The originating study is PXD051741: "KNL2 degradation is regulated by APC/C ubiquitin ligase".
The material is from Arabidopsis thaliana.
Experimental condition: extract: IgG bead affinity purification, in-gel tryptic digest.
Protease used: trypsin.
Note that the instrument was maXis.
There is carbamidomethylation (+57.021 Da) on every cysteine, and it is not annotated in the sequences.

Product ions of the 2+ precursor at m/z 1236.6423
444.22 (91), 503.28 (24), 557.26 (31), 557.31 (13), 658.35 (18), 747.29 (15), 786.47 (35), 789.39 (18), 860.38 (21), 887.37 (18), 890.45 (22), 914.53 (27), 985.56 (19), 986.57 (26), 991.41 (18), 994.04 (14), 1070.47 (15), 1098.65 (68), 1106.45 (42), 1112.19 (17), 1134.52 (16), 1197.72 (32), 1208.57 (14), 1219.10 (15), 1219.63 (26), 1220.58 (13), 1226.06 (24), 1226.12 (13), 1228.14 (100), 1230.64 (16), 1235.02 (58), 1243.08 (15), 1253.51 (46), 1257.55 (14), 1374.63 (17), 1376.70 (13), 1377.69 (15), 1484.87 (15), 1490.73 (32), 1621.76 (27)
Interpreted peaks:
503.28: y5
786.47: y8 +GLI
914.53: y9 +Q
985.56: y10 +A
1098.65: y11 +L
1197.72: y12 +V
1484.87: y15 +TSV
994.04: y21++
557.26: b5
887.37: b9
1374.63: b14
1257.55: b13-H2O
1228.14: precursor-NH3++
Suggested sequence: [Acetyl]-TNDLAGDGTTTSVVLAQGLIAEGVK (confidence 30%) / anything else (confidence 70%)
Precursor neutral mass: 2471.270 Da